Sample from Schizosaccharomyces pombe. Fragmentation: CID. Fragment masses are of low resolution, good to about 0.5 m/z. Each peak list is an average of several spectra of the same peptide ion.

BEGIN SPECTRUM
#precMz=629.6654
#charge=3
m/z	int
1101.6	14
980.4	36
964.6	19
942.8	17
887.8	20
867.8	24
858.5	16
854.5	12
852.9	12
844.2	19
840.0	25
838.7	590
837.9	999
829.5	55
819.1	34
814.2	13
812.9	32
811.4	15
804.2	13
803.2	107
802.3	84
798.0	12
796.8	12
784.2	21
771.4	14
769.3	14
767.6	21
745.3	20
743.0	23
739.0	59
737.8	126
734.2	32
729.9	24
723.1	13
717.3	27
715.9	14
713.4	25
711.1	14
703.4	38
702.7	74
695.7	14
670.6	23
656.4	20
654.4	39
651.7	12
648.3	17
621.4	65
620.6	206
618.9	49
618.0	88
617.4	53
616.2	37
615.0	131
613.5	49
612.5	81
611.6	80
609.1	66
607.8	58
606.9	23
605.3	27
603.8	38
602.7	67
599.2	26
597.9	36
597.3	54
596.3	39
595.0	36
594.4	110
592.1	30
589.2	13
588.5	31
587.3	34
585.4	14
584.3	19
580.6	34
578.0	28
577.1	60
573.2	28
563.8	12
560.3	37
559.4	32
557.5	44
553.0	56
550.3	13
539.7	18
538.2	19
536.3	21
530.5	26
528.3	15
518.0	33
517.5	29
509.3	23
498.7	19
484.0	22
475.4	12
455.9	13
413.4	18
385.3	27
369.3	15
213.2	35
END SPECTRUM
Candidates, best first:
- LVAEAEAVANGKSAQDVSK [secure]
Modified residues: none | Molecular formula: C79H135N23O30 | Calculated mass: 1885.9745 Da | Explained intensity: 29% | Bond coverage: 5 of 18 | Protein: Large ribosomal subunit protein eL8 (rpl8, O13672) | Position in protein: 109-127
Annotated peaks: y10++ at 517.5; y15++ at 737.8; y16++ at 802.3; y17++ at 837.9; b2 at 213.2; b13++ at 620.6